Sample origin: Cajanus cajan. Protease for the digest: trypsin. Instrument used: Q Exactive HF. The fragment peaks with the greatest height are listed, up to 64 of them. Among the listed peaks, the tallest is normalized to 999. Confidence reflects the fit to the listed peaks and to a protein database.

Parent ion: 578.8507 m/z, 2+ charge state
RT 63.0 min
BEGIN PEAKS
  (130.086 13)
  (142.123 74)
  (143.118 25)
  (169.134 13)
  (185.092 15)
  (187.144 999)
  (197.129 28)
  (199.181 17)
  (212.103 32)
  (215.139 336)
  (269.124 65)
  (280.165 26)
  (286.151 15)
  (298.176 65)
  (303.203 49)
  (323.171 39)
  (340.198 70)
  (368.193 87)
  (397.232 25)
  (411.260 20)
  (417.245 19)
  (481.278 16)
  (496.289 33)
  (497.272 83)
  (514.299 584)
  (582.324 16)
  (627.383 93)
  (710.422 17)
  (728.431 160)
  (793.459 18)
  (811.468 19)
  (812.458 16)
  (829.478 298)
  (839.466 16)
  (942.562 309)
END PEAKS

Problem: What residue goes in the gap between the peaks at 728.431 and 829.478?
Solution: Observed difference: 101.047. Matching residue: threonine (T). Residue mass: 101.048.

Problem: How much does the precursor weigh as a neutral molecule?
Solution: The neutral mass is 1155.687 Da, from (m/z − 1.00728) × 2.

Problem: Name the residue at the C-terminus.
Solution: Lysine, written K.

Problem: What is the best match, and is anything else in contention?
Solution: TIITTLPNGVK (confidence 0.99)

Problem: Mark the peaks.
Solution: 130.086 [y1-NH3] | 187.144 [a2] | 197.129 [b2-H2O] | 212.103 [internal-PN] | 215.139 [b2] | 269.124 [internal-PNG] | 303.203 [y3] | 368.193 [internal-PNGV] | 411.260 [b4-H2O] | 417.245 [y4] | 497.272 [y5-NH3] | 514.299 [y5] | 627.383 [y6] | 710.422 [y7-H2O] | 728.431 [y7] | 811.468 [y8-H2O] | 812.458 [y8-NH3] | 829.478 [y8] | 942.562 [y9]

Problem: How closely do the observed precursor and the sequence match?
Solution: Compared with the calculated m/z (578.8504), the error amounts to +0.5 ppm.